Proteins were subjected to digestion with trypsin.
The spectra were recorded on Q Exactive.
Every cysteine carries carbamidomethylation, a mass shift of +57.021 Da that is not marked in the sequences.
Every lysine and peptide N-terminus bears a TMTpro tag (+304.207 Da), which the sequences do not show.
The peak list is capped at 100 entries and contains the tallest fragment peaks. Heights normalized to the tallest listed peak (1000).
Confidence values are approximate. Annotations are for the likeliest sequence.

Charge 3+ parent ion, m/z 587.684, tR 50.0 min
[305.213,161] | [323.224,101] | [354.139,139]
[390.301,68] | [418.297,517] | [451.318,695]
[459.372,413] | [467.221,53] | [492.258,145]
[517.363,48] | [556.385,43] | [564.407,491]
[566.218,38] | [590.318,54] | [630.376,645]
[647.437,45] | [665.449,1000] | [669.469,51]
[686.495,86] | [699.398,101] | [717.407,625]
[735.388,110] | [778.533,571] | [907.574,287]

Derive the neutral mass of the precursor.
Result 1760.030 Da; calc: (m/z − 1.00728) × 3.

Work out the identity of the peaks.
451.318 y1
564.407 y2
665.449 y3
778.533 y4
907.574 y5
418.297 b1
630.376 b3
717.407 b4
492.258 b6++
647.437 y3-H2O
699.398 b4-H2O
590.318 b8-H2O++
390.301 a1
354.139 int. SHE
467.221 int. SHEI
566.218 int. PDSHE
305.213 cleaved tag

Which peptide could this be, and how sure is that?
IPDSHEITLK (0.99)

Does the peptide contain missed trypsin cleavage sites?
No missed sites.

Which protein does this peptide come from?
WD repeat-containing protein 70 (WDR70, Q9NW82), residues 170 to 179.

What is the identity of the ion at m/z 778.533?
m/z 778.533: y4, the last 4 residues (ITLK), charge 1+.

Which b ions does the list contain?
b1, b3, b4 and b6.